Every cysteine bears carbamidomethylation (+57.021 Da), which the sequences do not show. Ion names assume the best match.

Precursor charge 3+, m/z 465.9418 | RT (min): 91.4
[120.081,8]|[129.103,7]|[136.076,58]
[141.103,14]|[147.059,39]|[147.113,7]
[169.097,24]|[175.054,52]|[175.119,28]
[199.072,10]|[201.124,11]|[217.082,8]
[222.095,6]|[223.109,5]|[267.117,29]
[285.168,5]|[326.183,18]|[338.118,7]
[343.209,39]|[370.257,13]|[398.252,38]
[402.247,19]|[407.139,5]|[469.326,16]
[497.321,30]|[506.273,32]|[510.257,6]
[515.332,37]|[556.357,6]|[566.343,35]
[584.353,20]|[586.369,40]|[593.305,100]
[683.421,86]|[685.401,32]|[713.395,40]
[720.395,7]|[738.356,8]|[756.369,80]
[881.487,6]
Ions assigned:
m/z 175.119: y1
m/z 402.247: y3
m/z 515.332: y4
m/z 586.369: y5
m/z 683.421: y6
m/z 285.168: b3
m/z 398.252: b4
m/z 497.321: b5
m/z 584.353: b6
m/z 713.395: b7
m/z 881.487: b9
m/z 566.343: b6-H2O
m/z 370.257: a4
m/z 469.326: a5
m/z 556.357: a6
m/z 685.401: a7
Call: RGAIVSEPAIQVR (prob. 99%)
Mods: none
Elemental formula: C60H106N20O18
From protein: Kinesin-like protein KIF13A (KIF13A, Q9H1H9)
Residues: 722-734
Neutral mass: 1394.804 Da

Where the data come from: Taxon: Homo sapiens. Experimental condition: strain: HEK293T; material: cells; method: Q Exactive, data-dependent MS/MS. The enzyme used for digestion was trypsin. MS/MS fragmentation: HCD.